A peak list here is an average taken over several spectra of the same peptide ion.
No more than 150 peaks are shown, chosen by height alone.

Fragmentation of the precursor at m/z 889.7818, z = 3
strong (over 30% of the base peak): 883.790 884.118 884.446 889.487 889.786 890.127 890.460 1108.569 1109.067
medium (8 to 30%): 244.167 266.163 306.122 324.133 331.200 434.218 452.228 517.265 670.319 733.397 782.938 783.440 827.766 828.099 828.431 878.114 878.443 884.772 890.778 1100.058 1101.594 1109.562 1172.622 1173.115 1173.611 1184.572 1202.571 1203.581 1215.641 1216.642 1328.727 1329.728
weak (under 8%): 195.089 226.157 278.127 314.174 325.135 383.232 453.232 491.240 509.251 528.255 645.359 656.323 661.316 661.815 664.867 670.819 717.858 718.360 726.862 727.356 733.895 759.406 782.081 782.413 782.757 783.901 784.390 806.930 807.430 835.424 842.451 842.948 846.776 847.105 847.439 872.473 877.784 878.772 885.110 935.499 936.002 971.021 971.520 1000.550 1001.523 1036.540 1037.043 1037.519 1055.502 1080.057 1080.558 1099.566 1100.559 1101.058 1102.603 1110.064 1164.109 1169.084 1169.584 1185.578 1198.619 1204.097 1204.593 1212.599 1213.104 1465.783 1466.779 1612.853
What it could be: {"EGHKGSMASVAFHLNTQLNKGESPK": "near certain, 99%"}
Modified residues: none
Molecular formula: C114H183N35O37S
Order not fixed by the main ion series: S9-V10, Q17-L18, G21-E22, P24-K25
Assigned peaks: 244.167 = y2, 331.200 = y3, 517.265 = y5, 645.359 = y6, 759.406 = y7, 1000.550 = y9, 1101.594 = y10, 1215.641 = y11, 1328.727 = y12, 664.867 = y12^2, 1465.783 = y13, 733.397 = y13^2, 1612.853 = y14, 806.930 = y14^2, 842.451 = y15^2, 935.499 = y17^2, 971.021 = y18^2, 1036.540 = y19^2, 1080.057 = y20^2, 1108.569 = y21^2, 1172.622 = y22^2, 782.081 = y22^3, 827.766 = y23^3, 846.776 = y24^3, 324.133 = b3, 452.228 = b4, 509.251 = b5, 1055.502 = b11, 528.255 = b11^2, 1202.571 = b12, 670.319 = b13^2, 726.862 = b14^2, 1169.084 = b22^2, 1212.599 = b23^2, 226.157 = y2-18, 314.174 = y3-17, 1198.619 = y11-17, 1099.566 = y21-18^2, 1100.058 = y21-17^2, 1164.109 = y22-17^2, 306.122 = b3-18, 434.218 = b4-18, 491.240 = b5-18, 661.316 = b13-18^2, 717.858 = b14-18^2, 883.790 = prec-18^3, 889.786 = prec^3, 195.089 = internal GH, 266.163 = internal HK, 325.135 = b3 iso1, 453.232 = b4 iso1, 661.815 = b13-18^2 iso1, 670.819 = b13^2 iso1, 718.360 = b14-18^2 iso1, 727.356 = b14^2 iso1, 733.895 = y13^2 iso1, 782.413 = y22^3 iso1, 782.757 = y22^3 iso2, 807.430 = y14^2 iso1, 828.099 = y23^3 iso1, 828.431 = y23^3 iso2, 842.948 = y15^2 iso1, 847.105 = y24^3 iso1, 847.439 = y24^3 iso2, 884.118 = prec-18^3 iso1, 884.446 = prec-18^3 iso2, 884.772 = prec-18^3 iso3, 890.127 = prec^3 iso1, 890.460 = prec^3 iso2, 936.002 = y17^2 iso1, 971.520 = y18^2 iso1, 1037.043 = y19^2 iso1, 1080.558 = y20^2 iso1, 1100.559 = y21-17^2 iso1, 1101.058 = y21-17^2 iso2, 1102.603 = y10 iso1, 1109.067 = y21^2 iso1, 1109.562 = y21^2 iso2, 1110.064 = y21^2 iso3, 1169.584 = b22^2 iso1, 1173.115 = y22^2 iso1, 1173.611 = y22^2 iso2, 1203.581 = b12 iso1, 1204.593 = b12 iso2, 1213.104 = b23^2 iso1, 1216.642 = y11 iso1, 1329.728 = y12 iso1, 1466.779 = y13 iso1

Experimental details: The sample material stems from Escherichia coli. Precursor fragmentation: HCD.